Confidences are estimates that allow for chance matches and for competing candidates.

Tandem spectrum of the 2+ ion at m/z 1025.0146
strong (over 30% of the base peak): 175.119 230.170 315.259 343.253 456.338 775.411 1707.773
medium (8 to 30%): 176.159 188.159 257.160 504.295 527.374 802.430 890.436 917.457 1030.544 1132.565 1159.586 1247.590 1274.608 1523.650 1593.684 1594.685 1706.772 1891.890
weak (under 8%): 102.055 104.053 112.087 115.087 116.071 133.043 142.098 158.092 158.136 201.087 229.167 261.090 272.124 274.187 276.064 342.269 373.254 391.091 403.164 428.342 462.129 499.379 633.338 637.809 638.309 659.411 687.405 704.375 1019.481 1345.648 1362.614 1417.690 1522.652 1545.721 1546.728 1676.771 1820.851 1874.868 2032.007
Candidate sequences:
1) (+229.16)-IIAC(+57.02)DDLEDAAEMVVR: very strong, 99%
Modified residues: a TMT 6/10/11-plex tag on the N-terminus and carbamidomethylation on C4
Elemental formula: C83[13C]4H146N21[15N]O30S2
Calculated mass: 2048.0121 Da
Precursor error: +1.2 ppm
Intensity explained: 79%
Bonds covered: 15 of 15
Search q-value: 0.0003
Protein: Succinate--CoA ligase [ADP-forming] subunit beta, mitochondrial (NEMVEDRAFT_v1g208385, A7S8F2)
Location: 400-415
Protein's organism: Nematostella vectensis
Precursor neutral mass: 2048.015 Da
Identified fragments:
mz,ion
102.055,Imm-E
104.053,Imm-M
112.087,Imm-R-NH3
133.043,Imm-C(cam)
158.092,y(1)-NH3
175.119,y(1)
201.087,internal AE
230.170,whole tag
257.160,y(2)-NH3
261.090,internal EM
272.124,internal AAE
274.187,y(2)
276.064,internal C(+57.02)D
315.259,a(1)
343.253,b(1)
373.254,y(3)
391.091,internal C(+57.02)DD
403.164,internal AAEM
428.342,a(2)
456.338,b(2)
462.129,internal AC(+57.02)DD
499.379,a(3)
504.295,y(4)
527.374,b(3)
633.338,y(5)
659.411,a(4)
687.405,b(4)
704.375,y(6)
775.411,y(7)
802.430,b(5)
890.436,y(8)
917.457,b(6)
1019.481,y(9)
1030.544,b(7)
1132.565,y(10)
1159.586,b(8)
1247.590,y(11)
1274.608,b(9)
1345.648,b(10)
1362.614,y(12)
1522.652,y(13)
1545.721,b(12)
1593.684,y(14)
1676.771,b(13)
1706.772,y(15)

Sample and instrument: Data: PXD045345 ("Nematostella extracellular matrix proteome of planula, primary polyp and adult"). Organism: Nematostella vectensis. The sample: material: decellularized mesoglea (extracellular matrix). Digest: trypsin. The peptides were measured on Q Exactive.